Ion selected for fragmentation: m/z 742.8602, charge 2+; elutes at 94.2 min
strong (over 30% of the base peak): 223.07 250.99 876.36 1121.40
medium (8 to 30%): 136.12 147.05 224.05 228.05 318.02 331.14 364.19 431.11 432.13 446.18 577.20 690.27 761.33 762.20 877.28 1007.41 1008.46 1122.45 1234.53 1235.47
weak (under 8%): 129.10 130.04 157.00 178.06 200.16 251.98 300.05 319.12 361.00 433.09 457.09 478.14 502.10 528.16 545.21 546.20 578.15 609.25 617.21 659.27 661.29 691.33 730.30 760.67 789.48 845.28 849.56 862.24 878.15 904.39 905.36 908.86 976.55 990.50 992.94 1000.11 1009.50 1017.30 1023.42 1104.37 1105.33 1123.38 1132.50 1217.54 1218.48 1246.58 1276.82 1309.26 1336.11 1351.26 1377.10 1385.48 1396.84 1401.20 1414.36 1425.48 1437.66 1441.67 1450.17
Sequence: SYLNMDAIMDAIK 0.99
Modifications: none
Calculated monoisotopic mass: 1483.7051 Da
Precursor error: +0.5 ppm
Explained intensity: 66%
Backbone bonds with an ion: 10 of 12
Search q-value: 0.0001
Protein: Propionyl-CoA carboxylase alpha chain, mitochondrial (pcca.L, A0A1L8HH71)
Organism: Xenopus laevis
Interpreted peaks:
- y1, 147.05
- y3, 331.14
- y4, 446.18
- y5, 577.20
- y6, 690.27
- y7, 761.33
- y8, 876.36
- y9, 1007.41
- y10, 1121.40
- y11, 1234.53
- b2, 250.99
- b3, 364.19
- b4, 478.14
- b5, 609.25
- y1-H2O, 129.10
- y10-NH3, 1104.37
- y11-NH3, 1217.54
- a2, 223.07
- imm Y, 136.12
- y5 13C, 578.15
- y6 13C, 691.33
- y7 13C, 762.20
- y8 13C, 877.28
- y9 13C, 1008.46
- y10-NH3 13C, 1105.33
- y10 13C, 1122.45
- y11-NH3 13C, 1218.48

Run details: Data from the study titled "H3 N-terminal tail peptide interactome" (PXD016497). Species: Xenopus laevis. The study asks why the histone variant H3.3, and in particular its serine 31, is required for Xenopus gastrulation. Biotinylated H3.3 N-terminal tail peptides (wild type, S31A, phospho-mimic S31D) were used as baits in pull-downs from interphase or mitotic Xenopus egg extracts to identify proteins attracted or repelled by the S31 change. Proteolysis was carried out with trypsin. Acquired on Orbitrap Fusion with HCD. Low-resolution MS/MS; allow 0.5 m/z on fragment masses.